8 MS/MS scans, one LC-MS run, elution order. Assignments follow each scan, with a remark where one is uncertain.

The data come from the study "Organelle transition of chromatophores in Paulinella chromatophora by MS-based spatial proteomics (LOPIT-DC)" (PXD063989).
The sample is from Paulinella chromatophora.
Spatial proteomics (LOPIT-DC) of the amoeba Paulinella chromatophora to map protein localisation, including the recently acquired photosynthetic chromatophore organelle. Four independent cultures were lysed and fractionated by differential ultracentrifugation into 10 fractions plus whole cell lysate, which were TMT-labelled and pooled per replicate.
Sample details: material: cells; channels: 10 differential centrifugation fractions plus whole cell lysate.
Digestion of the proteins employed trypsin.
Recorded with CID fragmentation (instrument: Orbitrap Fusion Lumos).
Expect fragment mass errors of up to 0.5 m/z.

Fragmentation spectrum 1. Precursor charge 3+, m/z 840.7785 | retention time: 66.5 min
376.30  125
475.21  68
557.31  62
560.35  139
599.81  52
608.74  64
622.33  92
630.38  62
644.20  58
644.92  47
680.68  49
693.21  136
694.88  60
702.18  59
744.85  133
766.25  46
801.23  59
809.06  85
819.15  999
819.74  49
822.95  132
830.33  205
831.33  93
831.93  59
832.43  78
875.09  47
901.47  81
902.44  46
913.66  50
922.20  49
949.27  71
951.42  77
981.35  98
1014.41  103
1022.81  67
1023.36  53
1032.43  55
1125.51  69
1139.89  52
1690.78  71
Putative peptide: (+229.16)-TNDAAGDGTTTATVLAHAM(+15.99)VK(+229.16) with an M+1 precursor, 99%
Assigned peaks:
376.30	y1
475.21	y2
557.31	y8^2+
560.35	b3
608.74	b11-H2O^2+
622.33	y3
630.38	y17^3+
644.20	b12-H2O^2+
693.21	y4
694.88	b13-H2O^2+
702.18	b5
830.33	y5
831.33	y5 isotope
901.47	y6
902.44	y6 isotope
949.27	b18^2+
1014.41	y7 or b9-H2O
1022.81	b19^2+
1032.43	b9

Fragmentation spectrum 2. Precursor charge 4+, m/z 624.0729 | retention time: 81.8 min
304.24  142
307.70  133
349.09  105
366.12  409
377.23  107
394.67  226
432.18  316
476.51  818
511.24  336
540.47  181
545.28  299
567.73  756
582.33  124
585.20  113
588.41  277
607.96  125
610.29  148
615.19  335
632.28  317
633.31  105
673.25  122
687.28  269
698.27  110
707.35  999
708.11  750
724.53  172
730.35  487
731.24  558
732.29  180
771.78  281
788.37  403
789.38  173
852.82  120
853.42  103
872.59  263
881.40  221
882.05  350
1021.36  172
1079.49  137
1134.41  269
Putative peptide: (+229.16)-M(+15.99)PSAVGYQPTLGTDVGQLQER with an M+1 precursor, 99%
Assigned peaks:
304.24	y2
349.09	a1
366.12	y6^2+ or b5^2+
377.23	b1
394.67	b6^2+
432.18	y3
540.47	b8^2+
545.28	y4
632.28	b4
633.31	b4 isotope
673.25	y5
707.35	y13^2+
724.53	b12^2+
730.35	y6
731.24	b5
732.29	b5 isotope
771.78	y14^2+
788.37	b6
789.38	b6 isotope
852.82	y15^2+
872.59	y16-H2O^2+
881.40	y16^2+
882.05	b15^2+
1079.49	b8

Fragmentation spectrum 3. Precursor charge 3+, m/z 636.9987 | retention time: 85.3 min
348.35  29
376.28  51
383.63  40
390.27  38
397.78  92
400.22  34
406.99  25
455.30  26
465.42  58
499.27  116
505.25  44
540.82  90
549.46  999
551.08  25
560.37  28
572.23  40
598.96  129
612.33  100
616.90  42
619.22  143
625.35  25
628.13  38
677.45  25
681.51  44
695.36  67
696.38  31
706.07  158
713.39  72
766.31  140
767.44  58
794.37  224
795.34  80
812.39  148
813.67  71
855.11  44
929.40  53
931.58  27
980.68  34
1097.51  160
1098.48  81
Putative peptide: VTQAVITVPAYFNDSQR, 99%
Assigned peaks:
383.63	y6^2+
390.27	y3
397.78	b8-H2O^2+
400.22	b4
455.30	b9^2+
499.27	b5
505.25	y4
549.46	y9^2+
572.23	b11^2+
598.96	y10^2+
612.33	b6
619.22	y5
695.36	b7-H2O
706.07	y12^2+
713.39	b7
766.31	y6
767.44	y6 isotope
812.39	b8
855.11	y15^2+
929.40	y7
980.68	b10
1097.51	y9
1098.48	y9 isotope

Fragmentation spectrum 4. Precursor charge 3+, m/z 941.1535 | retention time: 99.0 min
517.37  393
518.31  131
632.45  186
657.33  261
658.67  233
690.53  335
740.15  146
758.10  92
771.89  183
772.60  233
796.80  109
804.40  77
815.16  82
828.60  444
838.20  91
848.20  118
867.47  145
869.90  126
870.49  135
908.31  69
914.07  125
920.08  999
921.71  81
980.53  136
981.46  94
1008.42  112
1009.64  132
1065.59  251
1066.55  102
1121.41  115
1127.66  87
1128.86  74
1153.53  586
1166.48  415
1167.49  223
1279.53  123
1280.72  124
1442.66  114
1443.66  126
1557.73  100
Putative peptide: (+229.16)-ELGQPIIM(+15.99)HDYITGGFTAN(+0.98)TGLAR, 95%
Assigned peaks:
517.37	y5
518.31	y5 isotope
632.45	y6
657.33	b4
690.53	b10^2+
771.89	b11^2+
804.40	y8
828.60	b12^2+
848.20	y16^2+
867.47	b6
869.90	b13-H2O^2+
921.71	y17^2+
980.53	b7
981.46	b7 isotope
1008.42	y10
1009.64	b16^2+
1065.59	y11
1066.55	y11 isotope
1127.66	b8
1128.86	b8 isotope
1153.53	b19^2+
1166.48	y12
1167.49	y12 isotope
1279.53	y13
1442.66	y14
1443.66	y14 isotope
1557.73	y15

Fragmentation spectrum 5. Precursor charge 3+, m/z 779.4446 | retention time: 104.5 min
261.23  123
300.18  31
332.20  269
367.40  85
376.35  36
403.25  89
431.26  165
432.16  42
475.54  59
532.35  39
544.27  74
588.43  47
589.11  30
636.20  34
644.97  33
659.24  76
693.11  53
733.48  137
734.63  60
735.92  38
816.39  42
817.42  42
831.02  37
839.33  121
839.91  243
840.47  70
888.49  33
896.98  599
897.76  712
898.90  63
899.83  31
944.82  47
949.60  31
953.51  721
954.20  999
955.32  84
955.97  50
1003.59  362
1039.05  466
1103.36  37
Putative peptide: MEAVLDEPYILLTDK(+229.16)K(+229.16), 99%
Assigned peaks:
261.23	b2
332.20	b3
367.40	y2^2+
376.35	y1
403.25	a4
431.26	b4
432.16	b4 isotope
475.54	y4^2+
544.27	b5
588.43	y6^2+
644.97	y7^2+
659.24	b6
733.48	y2
734.63	y2 isotope
839.91	y10^2+
896.98	y11^2+
949.60	y4
953.51	y12^2+
1003.59	y13^2+
1039.05	y14^2+
1103.36	y15^2+

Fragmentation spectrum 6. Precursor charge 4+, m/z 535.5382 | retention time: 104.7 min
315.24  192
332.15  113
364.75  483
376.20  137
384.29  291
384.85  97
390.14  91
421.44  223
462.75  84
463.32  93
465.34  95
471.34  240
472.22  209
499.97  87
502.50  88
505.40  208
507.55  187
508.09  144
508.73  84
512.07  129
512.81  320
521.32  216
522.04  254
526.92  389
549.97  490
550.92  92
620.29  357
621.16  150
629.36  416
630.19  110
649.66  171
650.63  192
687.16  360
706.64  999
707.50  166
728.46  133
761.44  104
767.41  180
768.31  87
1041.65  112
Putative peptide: (+229.16)-VTQAVITVPAYFN(+0.98)DSQR, 98%
Assigned peaks:
364.75	b5^2+
384.29	y6^2+
390.14	y3
505.40	y4
521.32	b8^2+
549.97	y9^2+
620.29	y5
621.16	y5 isotope
629.36	b4
630.19	b4 isotope
687.16	b11^2+
706.64	y12^2+
728.46	b5
767.41	y6
768.31	y6 isotope
1041.65	b8

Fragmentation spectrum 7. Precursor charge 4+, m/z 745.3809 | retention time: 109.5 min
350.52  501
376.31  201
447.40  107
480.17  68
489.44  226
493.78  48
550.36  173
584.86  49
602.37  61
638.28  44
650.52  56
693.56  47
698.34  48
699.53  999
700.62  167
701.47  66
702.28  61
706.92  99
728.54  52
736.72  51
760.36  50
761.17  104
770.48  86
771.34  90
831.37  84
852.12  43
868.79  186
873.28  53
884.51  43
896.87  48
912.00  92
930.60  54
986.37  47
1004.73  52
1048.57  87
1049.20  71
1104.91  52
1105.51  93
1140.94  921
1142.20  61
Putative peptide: (+229.16)-HEDFDILSNASC(+57.02)TTN(+0.98)C(+57.02)LAPIIK(+229.16), 50% / (+229.16)-HEDFDILSN(+0.98)ASC(+57.02)TTNC(+57.02)LAPIIK(+229.16), 40%
Same sequence; the site is what is uncertain.
Assigned peaks under the best match:
350.52	y4^2+
376.31	y1
489.44	y2
493.78	b6^2+
550.36	b7^2+
602.37	y3
699.53	y4
700.62	y4 isotope
761.17	y11^2+
770.48	y5
831.37	y13-H2O^2+ or y13-NH3^2+
873.28	b5
896.87	y14^2+
986.37	b6
1048.57	b16^2+
1140.94	b18^2+

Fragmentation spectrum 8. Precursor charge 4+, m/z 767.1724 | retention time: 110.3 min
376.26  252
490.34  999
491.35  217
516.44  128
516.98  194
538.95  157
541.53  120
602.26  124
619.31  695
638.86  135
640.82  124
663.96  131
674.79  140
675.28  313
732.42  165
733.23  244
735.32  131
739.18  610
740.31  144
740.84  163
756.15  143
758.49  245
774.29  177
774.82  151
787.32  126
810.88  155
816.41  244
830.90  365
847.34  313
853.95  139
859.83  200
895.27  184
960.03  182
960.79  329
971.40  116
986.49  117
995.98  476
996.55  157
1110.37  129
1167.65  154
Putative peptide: (+229.16)-LASYLDK(+229.16)VQALEEANN(+0.98)DLENK(+229.16), 65% / (+229.16)-LASYLDK(+229.16)VQALEEAN(+0.98)NDLENK(+229.16), 25%
Same sequence; the site is what is uncertain.
Assigned peaks under the best match:
376.26	y1
490.34	y2
491.35	y2 isotope
538.95	y7^2+
619.31	y3
638.86	y9^2+
675.28	b8^2+
732.42	y4
739.18	b9^2+
774.29	b10^2+
830.90	b11^2+
847.34	y5
960.03	b13^2+
986.49	b14-H2O^2+
995.98	b14^2+
1110.37	b16^2+
1167.65	b17^2+